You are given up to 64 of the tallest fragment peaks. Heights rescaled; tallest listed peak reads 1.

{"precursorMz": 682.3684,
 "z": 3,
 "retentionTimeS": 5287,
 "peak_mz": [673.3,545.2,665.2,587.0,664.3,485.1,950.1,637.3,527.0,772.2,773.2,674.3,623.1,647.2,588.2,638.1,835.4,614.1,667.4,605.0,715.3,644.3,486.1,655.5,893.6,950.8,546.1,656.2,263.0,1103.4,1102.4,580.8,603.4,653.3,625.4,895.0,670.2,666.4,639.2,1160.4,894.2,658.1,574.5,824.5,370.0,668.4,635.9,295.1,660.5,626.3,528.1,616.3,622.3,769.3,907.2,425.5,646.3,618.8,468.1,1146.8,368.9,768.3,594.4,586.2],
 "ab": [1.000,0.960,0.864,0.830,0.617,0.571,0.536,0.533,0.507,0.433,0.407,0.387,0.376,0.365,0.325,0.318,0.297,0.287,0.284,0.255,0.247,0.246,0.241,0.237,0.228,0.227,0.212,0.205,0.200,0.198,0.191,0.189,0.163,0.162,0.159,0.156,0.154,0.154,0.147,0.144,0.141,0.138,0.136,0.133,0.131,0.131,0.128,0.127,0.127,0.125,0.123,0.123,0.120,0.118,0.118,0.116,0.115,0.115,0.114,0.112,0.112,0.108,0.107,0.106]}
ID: AVLNPMAAMFGGIVGQEVLK
Estimated probability: 0.90
Precursor error: -0.8 ppm | Cleavages seen: 10 of 19 | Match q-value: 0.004 | Order taken from the database: A1-N4, P5-A8, F10-G11, Q16-V18
Peak identities: 580.8: b12(2+); 616.3: y5; 637.3: b13(2+); 673.3: y6; 674.3: y6 M+1; 715.3: b15(2+); 768.3: b8; 772.2: y7; 824.5: y16(2+); 893.6: b18(2+); 950.1: b19(2+); 1103.4: b11; 1146.8: y11; 1160.4: b12

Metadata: Peptides were generated by digestion with trypsin. The method of fragmentation was CID. Fragments were measured at unit resolution, so match them within 0.5 m/z.